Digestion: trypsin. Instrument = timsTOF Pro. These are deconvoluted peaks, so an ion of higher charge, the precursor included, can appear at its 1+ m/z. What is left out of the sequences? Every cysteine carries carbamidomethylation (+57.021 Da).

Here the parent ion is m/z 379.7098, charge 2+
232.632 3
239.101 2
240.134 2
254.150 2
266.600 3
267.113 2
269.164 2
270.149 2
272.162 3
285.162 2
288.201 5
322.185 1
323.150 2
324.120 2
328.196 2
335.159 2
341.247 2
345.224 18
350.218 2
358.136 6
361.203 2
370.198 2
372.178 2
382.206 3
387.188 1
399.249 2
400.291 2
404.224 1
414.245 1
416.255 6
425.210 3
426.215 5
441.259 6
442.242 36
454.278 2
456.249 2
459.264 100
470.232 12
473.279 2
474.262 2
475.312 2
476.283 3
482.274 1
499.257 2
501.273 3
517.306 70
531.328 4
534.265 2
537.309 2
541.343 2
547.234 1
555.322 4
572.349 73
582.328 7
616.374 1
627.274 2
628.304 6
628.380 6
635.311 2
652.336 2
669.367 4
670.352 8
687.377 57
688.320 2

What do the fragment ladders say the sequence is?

The precursor, m/z 379.7098 with charge state 2+, has neutral mass 757.405 Da.

y ions, from the C-terminus, starting at water plus a proton (19.018):
y2 288.201: +269.183 = perhaps L/I + R (order unknown)
y3 345.224: +57.023 = G
y4 459.264: +114.040 = N
y5 572.349: +113.085 = L/I
y6 687.377: +115.028 = D
From: last y ion; to: whole peptide (MH+); difference: 71.04 = A

What the steps support is ADLNG(269.183 Da); they leave the rest open. L stands for leucine or isoleucine, which have the same mass.

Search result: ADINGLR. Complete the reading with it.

269.183 = LR (calculated 269.185)
Calculated mass 757.408 Da; observed 757.405 Da.

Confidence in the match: 95%
Fragment matches: 459.264 (y4), 572.349 (y5), 687.377 (y6), 442.242 (y4-NH3), 345.224 (y3), 670.352 (y6-NH3), 441.259 (y4-H2O), 288.201 (y2), 669.367 (y6-H2O), 555.322 (y5-NH3), 272.162 (a3), 328.196 (y3-NH3)